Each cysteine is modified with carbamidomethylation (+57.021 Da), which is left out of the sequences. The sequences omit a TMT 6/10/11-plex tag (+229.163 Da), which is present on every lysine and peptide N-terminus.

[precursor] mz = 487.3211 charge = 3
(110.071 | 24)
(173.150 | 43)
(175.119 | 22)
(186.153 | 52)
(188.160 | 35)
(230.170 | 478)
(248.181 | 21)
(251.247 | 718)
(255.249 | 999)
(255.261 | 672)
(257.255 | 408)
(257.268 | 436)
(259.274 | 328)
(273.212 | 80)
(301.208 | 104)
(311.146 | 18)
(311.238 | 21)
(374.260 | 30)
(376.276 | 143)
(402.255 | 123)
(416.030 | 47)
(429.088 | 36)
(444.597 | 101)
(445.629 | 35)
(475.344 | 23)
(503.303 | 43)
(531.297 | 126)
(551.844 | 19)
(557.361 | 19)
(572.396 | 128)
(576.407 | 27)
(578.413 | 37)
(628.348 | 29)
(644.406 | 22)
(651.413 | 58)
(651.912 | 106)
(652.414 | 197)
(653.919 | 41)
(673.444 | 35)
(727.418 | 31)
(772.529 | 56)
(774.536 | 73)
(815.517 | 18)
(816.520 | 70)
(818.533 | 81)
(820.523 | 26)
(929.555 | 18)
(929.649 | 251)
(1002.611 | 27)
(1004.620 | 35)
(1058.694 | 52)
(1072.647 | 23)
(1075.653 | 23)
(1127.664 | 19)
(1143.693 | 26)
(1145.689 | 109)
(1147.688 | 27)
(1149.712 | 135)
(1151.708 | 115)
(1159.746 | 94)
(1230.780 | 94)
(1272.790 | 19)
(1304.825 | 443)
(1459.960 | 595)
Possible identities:
  ATEPVKK [high, 90%]
Modified residues: only the fixed ones
Elemental formula: C58[13C]12H121N12[15N]3O17
Calculated mass: 1458.9378 Da
Matched intensity: 19%
Cleavages seen: 6 of 6
Measured neutral mass: 1458.941 Da
Order not fixed by the main ion series: none
Peak labels:
  230.17 cleaved tag
  273.21 a1
  301.21 b1
  374.26 a2
  376.28 y1
  402.26 b2
  503.30 a3
  531.30 b3
  628.35 b4
  727.42 b5
  929.65 y4
  1058.69 y5
  1159.75 y6

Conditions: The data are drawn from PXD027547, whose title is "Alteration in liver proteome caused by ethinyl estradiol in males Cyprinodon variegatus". Biological source: Cyprinodon variegatus. Recorded for this sample: run type: fraction series; material: liver; sex: male; TMT mix: 5 ethinyl estradiol 100 ng/L pools and 5 solvent control (DMSO) pools; time: 7 days exposure. The peptides come from proteins digested with trypsin. The peptides were measured on LTQ Orbitrap Elite.